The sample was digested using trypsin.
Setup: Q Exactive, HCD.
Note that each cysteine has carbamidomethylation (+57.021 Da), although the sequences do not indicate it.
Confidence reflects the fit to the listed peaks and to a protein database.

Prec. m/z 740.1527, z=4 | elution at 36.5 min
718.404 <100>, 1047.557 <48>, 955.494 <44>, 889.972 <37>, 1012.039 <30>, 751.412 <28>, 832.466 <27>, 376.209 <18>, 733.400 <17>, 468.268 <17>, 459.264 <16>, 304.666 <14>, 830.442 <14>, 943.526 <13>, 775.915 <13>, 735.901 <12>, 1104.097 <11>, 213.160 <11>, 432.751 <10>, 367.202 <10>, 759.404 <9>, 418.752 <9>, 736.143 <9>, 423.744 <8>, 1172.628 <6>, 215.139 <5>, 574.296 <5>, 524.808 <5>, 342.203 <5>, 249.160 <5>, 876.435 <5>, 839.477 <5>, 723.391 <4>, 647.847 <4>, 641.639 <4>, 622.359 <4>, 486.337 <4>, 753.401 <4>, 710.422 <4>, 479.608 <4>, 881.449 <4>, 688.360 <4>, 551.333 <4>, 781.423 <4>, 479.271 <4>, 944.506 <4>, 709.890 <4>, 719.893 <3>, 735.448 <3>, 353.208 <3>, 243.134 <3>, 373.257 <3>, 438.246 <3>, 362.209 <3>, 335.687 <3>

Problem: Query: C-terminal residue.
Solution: Arginine, i.e. R.

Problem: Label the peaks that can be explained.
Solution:
213.160 → internal IV
215.139 → internal LE-CO
243.134 → internal LE
367.202 → b7-H2O++
373.257 → y3+
376.209 → b7++
423.744 → b8-H2O++
432.751 → b8++
438.246 → internal KTAH
459.264 → b9-H2O++
468.268 → b9++
479.271 → y12+++
479.608 → y12+++ iso1
486.337 → y4+
524.808 → b10++
574.296 → b16+++
647.847 → b12++
709.890 → y12-NH3++
710.422 → y6+
718.404 → y12++
733.400 → b7-H2O+
735.901 → precursor-NH3++++
751.412 → b7+
753.401 → b14-NH3++
775.915 → y13++
832.466 → y14++
839.477 → y7+
881.449 → y15-NH3++
889.972 → y15++
943.526 → y25+++
955.494 → y16++
1012.039 → y17++
1047.557 → y18++
1104.097 → y19++
1172.628 → y20++

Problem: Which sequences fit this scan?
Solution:
* EALKTAHIALMDIDPTRLEESHIVVR (0.99)

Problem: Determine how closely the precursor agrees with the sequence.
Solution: m/z (calc) = 740.1524; error = +0.4 ppm.

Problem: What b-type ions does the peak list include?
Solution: b7, b8, b9, b10, b12 and b16.

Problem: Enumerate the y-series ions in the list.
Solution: y3, y4, y6, y7, y12, y13, y14, y15, y16, y17, y18, y19, y20 and y25.